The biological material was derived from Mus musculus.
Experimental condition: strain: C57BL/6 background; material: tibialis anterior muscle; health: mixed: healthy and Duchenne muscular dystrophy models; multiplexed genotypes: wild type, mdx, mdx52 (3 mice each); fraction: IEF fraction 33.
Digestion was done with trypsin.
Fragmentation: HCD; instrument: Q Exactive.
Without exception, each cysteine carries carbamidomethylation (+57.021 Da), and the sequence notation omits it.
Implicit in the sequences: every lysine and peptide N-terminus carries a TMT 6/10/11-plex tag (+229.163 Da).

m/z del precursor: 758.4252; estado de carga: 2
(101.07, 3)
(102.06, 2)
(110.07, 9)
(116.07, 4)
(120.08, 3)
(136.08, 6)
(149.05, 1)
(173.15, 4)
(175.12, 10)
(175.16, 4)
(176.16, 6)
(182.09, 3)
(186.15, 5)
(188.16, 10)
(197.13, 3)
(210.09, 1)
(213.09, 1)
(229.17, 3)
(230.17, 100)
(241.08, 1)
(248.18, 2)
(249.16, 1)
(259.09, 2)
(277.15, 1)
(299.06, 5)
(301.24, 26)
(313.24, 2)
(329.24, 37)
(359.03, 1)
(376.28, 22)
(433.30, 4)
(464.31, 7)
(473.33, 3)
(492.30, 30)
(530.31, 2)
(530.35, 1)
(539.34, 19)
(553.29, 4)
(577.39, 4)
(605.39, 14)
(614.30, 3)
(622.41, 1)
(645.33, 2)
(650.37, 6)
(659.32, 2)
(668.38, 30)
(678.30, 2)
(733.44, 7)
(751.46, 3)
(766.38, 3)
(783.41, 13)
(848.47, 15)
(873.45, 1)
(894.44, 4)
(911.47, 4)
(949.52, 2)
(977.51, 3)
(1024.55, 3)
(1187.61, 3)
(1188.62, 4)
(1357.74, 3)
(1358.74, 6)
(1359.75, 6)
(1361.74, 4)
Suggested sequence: VYLQN(+0.98)EYK
Estimated probability: 99%
Calculated mass: 1514.8386 Da
Mass error: -1.8 ppm
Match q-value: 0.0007
Source protein: Leucine-rich PPR motif-containing protein, mitochondrial (Lrpprc, Q6PB66)
Residues: 170-177
Protein's organism: Mus musculus
Residues whose order the peaks leave open: none
What each peak is: 101.07: imm. Q | 102.06: imm. E | 136.08: imm. Y | 230.17: tag ion | 301.24: a1 | 329.24: b1 | 376.28: y1 | 464.31: a2 | 492.30: b2 | 539.34: y2 | 577.39: a3 | 605.39: b3 | 650.37: y3-H2O | 668.38: y3 | 733.44: b4 | 766.38: y4-NH3 | 783.41: y4 | 848.47: b5 | 894.44: y5-NH3 | 911.47: y5 | 949.52: a6 | 977.51: b6 | 1024.55: y6 | 1187.61: y7 | 1188.62: y7 13C